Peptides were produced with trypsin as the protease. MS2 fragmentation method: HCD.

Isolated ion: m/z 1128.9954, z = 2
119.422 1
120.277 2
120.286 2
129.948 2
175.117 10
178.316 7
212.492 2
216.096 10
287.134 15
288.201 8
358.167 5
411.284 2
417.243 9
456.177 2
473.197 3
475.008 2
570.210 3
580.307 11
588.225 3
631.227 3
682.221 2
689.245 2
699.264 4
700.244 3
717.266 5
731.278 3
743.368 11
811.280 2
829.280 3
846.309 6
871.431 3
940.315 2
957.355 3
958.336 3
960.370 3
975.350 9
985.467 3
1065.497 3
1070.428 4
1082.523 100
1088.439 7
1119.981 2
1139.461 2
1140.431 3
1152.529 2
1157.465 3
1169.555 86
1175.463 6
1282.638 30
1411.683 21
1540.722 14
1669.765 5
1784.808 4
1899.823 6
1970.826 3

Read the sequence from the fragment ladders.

The precursor is at m/z 1128.9954, its charge is 2+, and its neutral mass is 2255.976 Da.

With water plus a proton (19.018) as the starting point, the y ladder from the C-terminus reads:
y1 175.117: +156.099 = R
y2 288.201: +113.084 = L/I
y3 417.243: +129.042 = E
y4 580.307: +163.064 = Y
y5 743.368: +163.061 = Y
y6 871.431: +128.063 = Q
y7 985.467: +114.036 = N
y8 1082.523: +97.056 = P
y9 1169.555: +87.032 = S
y10 1282.638: +113.083 = L/I
y11 1411.683: +129.045 = E
y12 1540.722: +129.039 = E
y13 1669.765: +129.043 = E
y14 1784.808: +115.043 = D
y15 1899.823: +115.015 = D
Last y ion to MH+: 357.16 = an unresolved gap

b series, reading in from the N-terminus, initial value a proton (1.007):
b2 216.096: +215.089 = perhaps N + T, or Q + S (order unknown)
b3 287.134: +71.038 = A
b4 358.167: +71.033 = A
b5 473.197: +115.030 = D
b6 588.225: +115.028 = D
b7 717.266: +129.041 = E
b8 846.309: +129.043 = E
b9 975.350: +129.041 = E
b10 1088.439: +113.089 = L/I
b11 1175.463: +87.024 = S

Reading, N- to C-terminus: [215.089 Da]AADDEEELSPNQYYELR (unresolved stretches are given as masses). Mass does not tell L from I, so L stands for either.

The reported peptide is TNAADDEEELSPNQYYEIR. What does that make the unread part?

215.089: TN, 215.091 by calculation
Calculated mass 2255.982 Da; observed 2255.976 Da.

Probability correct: 99%
Peak assignments: 175.12 -> y1, 216.10 -> b2, 287.13 -> b3, 288.20 -> y2, 358.17 -> b4, 417.24 -> y3, 456.18 -> b5-NH3, 473.20 -> b5, 570.21 -> b6-H2O, 580.31 -> y4, 588.23 -> b6, 699.26 -> b7-H2O, 700.24 -> b7-NH3, 717.27 -> b7, 743.37 -> y5, 829.28 -> b8-NH3, 846.31 -> b8, 871.43 -> y6, 958.34 -> b9-NH3, 975.35 -> b9, 985.47 -> y7, 1065.50 -> y8-NH3, 1070.43 -> b10-H2O, 1082.52 -> y8, 1088.44 -> b10, 1119.98 -> precursor-H2O++, 1152.53 -> y9-NH3, 1157.47 -> b11-H2O, 1169.56 -> y9, 1175.46 -> b11, 1282.64 -> y10, 1411.68 -> y11, 1540.72 -> y12, 1669.77 -> y13, 1784.81 -> y14, 1899.82 -> y15